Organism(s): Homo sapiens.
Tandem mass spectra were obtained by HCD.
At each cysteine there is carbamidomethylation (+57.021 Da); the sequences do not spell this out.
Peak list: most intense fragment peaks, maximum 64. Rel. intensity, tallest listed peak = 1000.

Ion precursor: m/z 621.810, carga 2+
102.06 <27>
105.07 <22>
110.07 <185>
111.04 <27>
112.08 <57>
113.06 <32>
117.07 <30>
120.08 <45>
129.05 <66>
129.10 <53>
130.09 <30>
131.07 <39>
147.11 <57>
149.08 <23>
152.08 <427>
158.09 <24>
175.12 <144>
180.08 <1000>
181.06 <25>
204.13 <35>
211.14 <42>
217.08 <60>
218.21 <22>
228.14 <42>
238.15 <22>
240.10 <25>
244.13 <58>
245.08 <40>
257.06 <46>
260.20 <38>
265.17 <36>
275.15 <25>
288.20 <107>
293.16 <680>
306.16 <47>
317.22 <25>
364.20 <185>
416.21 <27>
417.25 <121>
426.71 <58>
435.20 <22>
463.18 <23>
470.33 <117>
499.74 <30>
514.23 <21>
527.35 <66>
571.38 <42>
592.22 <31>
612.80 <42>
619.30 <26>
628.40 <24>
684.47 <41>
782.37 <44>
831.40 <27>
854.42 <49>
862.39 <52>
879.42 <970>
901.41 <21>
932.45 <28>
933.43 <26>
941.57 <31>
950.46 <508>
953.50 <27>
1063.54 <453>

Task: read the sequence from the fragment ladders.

Given a precursor m/z of 621.810 and a charge of 2+, the neutral mass equals 1241.605 Da.

y series, read from the C-terminus, starting from water plus a proton (19.018):
y1 175.12: +156.10 = R
y2 288.20: +113.08 = L/I
y3 417.25: +129.05 = E
y5 619.30: +202.05 = tentatively D + S, order unknown
y6 782.37: +163.07 = Y
y7 879.42: +97.05 = P
y8 950.46: +71.04 = A
y9 1063.54: +113.08 = L/I
Whole peptide (MH+) minus the last y ion: 179.07 = H with the terminal +42.01

b series, N-terminal residue first, counted from a proton (1.007):
b1 180.08: +179.07 = H with the terminal +42.01
b2 293.16: +113.08 = L/I
b3 364.20: +71.04 = A

Putting the steps together: [+42.0106]-HLAPY{202.05}ELR. This is not a full sequence. Read L as L or I.

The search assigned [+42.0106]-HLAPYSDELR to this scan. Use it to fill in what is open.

The gap of 202.05 is SD, calculated 202.059.
The whole peptide comes to 1241.604 Da, against 1241.605 measured.

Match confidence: 99%
Fragment matches: 175.12 = y1, 288.20 = y2, 417.25 = y3, 619.30 = y5, 782.37 = y6, 879.42 = y7, 950.46 = y8, 1063.54 = y9, 180.08 = b1, 293.16 = b2, 364.20 = b3, 158.09 = y1-NH3, 862.39 = y7-NH3, 932.45 = y8-H2O, 933.43 = y8-NH3, 275.15 = b2-H2O, 152.08 = a1, 265.17 = a2, 612.80 = precursor-H2O++, 217.08 = DE-CO internal, 245.08 = DE internal, 463.18 = PYSD internal, 592.22 = PYSDE internal, 102.06 = imm. E, 110.07 = imm. H